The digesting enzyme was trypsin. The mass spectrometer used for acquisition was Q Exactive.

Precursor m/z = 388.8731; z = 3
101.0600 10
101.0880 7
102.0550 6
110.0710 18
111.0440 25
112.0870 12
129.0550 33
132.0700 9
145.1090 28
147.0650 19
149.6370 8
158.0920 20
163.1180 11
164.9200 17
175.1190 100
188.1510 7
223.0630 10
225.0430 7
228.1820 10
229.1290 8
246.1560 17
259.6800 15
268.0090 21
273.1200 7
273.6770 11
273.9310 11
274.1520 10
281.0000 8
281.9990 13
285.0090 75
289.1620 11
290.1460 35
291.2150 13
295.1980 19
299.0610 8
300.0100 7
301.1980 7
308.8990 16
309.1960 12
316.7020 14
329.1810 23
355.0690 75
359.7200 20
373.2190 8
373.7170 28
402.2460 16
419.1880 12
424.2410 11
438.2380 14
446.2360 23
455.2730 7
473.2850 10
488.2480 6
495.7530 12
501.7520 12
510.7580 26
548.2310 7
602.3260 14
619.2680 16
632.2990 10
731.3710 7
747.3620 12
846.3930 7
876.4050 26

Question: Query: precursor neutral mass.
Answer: The m/z less the proton mass (1.00728), all multiplied by 3, is 1163.597 Da.

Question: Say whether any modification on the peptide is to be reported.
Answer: Yes, this peptide carries an iTRAQ 4-plex tag on the N-terminus and an iTRAQ 4-plex tag on K2.

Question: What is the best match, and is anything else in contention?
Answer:
  [iTRAQ4plex]-EK[iTRAQ4plex]AEEDR - confident, 99%

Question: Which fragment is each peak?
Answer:
102.0550 → imm E
112.0870 → imm R-NH3
145.1090 → intact tag
158.0920 → y1-NH3
175.1190 → y1
246.1560 → a1
273.1200 → y2-NH3
273.6770 → b2++
274.1520 → b1
290.1460 → y2
309.1960 → b3++
373.7170 → b4++
419.1880 → y3
438.2380 → b5++
446.2360 → y6++
455.2730 → int K[iTRAQ4plex]AE-H2O
473.2850 → int K[iTRAQ4plex]AE
495.7530 → b6++
548.2310 → y4
602.3260 → int K[iTRAQ4plex]AEE
619.2680 → y5

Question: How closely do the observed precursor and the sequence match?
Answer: The error is -4.4 ppm, given a calculated m/z of 388.8748.

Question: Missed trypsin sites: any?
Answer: 1, on the C-terminal side of K2.